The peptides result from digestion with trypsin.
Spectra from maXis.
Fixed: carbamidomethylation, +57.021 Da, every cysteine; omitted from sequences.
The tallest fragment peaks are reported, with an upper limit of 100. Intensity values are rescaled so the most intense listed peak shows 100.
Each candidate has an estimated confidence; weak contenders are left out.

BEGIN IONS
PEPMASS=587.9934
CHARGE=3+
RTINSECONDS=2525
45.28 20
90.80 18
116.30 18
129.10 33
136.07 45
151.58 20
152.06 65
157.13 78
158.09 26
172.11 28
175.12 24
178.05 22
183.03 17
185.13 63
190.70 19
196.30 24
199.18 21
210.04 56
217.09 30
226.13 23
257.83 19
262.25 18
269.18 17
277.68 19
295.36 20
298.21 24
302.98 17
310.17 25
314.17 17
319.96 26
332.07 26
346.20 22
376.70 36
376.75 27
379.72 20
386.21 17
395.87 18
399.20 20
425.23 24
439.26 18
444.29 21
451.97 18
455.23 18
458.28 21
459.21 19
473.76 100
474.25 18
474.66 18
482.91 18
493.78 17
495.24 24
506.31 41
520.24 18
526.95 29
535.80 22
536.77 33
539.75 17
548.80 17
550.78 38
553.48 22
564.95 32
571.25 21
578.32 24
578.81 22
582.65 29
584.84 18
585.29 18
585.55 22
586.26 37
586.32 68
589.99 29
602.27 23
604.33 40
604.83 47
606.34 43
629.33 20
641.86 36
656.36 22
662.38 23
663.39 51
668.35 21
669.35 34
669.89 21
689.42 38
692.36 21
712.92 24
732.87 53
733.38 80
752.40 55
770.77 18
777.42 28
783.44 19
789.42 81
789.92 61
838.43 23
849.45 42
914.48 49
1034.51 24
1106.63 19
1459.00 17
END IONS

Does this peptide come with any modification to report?
Modifications to report: none.

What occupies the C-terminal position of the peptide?
R (arginine).

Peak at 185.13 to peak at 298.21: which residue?
Gap 113.08: leucine or isoleucine (L/I), residue mass 113.08.

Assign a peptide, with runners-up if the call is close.
AIIEQHRHDGVFIAR (90%)

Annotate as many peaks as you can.
mz,ion
175.12,y1
506.31,y4
777.42,y7
914.48,y8
535.80,y9^2+
604.33,y10^2+
668.35,y11^2+
732.87,y12^2+
789.42,y13^2+
185.13,b2
298.21,b3
692.36,b6
550.78,b9^2+
158.09,y1-17
157.13,a2
604.83,y10^2+ M+1

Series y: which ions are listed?
y1, y4, y7, y8, y9, y10, y11, y12 and y13.